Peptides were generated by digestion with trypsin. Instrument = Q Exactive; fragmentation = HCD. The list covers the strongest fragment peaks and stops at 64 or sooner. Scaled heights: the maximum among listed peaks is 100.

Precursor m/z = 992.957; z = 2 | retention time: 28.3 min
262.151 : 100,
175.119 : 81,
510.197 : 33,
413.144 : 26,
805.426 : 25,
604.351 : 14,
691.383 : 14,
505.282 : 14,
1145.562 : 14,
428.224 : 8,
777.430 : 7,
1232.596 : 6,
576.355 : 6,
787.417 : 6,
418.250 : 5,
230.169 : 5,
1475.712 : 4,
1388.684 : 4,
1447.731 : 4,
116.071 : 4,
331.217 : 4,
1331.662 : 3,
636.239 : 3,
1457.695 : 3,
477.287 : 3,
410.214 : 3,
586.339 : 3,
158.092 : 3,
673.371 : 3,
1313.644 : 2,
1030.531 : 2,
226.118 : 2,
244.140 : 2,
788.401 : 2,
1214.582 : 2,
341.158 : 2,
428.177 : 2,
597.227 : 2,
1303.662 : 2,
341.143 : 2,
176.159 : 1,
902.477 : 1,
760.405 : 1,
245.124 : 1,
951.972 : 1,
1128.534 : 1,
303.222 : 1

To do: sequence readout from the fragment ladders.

A precursor at m/z 992.957 with charge 2+ means a neutral mass of 1983.899 Da.

The y series goes from the C-terminus, and its starting value is water plus a proton (19.018):
y1 175.119: +156.101 = R
y2 262.151: +87.032 = S
y3 413.144: +150.993 = C(+47.98)
y4 510.197: +97.053 = P
y5 597.227: +87.030 = S
What is left from the last y ion to MH+: 1387.68 = an unread stretch

For the b series, read from the N-terminus and start from a proton (1.007):
b1 331.217: +330.210 = T with the terminal +229.16
b2 418.250: +87.033 = S
b3 505.282: +87.032 = S
b4 604.351: +99.069 = V
b5 691.383: +87.032 = S
b6 805.426: +114.043 = N
b7 902.477: +97.051 = P
b8 1030.531: +128.054 = Q
b9 1145.562: +115.031 = D
b10 1232.596: +87.034 = S
b11 1331.662: +99.066 = V
b12 1388.684: +57.022 = G
b13 1475.712: +87.028 = S

Answer: the peptide is (tmt)-TSSVSNPQDSVGSPC(triox)SR, with calculated mass 1983.901 Da.

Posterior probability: 0.90
Explained peaks: 175.119 = y1 | 262.151 = y2 | 413.144 = y3 | 510.197 = y4 | 597.227 = y5 | 331.217 = b1 | 418.250 = b2 | 505.282 = b3 | 604.351 = b4 | 691.383 = b5 | 805.426 = b6 | 902.477 = b7 | 1030.531 = b8 | 1145.562 = b9 | 1232.596 = b10 | 1331.662 = b11 | 1388.684 = b12 | 1475.712 = b13 | 158.092 = y1-NH3 | 244.140 = y2-H2O | 245.124 = y2-NH3 | 636.239 = y6-H2O | 586.339 = b4-H2O | 673.371 = b5-H2O | 787.417 = b6-H2O | 788.401 = b6-NH3 | 1128.534 = b9-NH3 | 1214.582 = b10-H2O | 1313.644 = b11-H2O | 1457.695 = b13-H2O | 303.222 = a1 | 477.287 = a3 | 576.355 = a4 | 777.430 = a6 | 1303.662 = a11 | 226.118 = internal PQ | 341.143 = internal PQD | 428.177 = internal PQDS | 230.169 = whole tag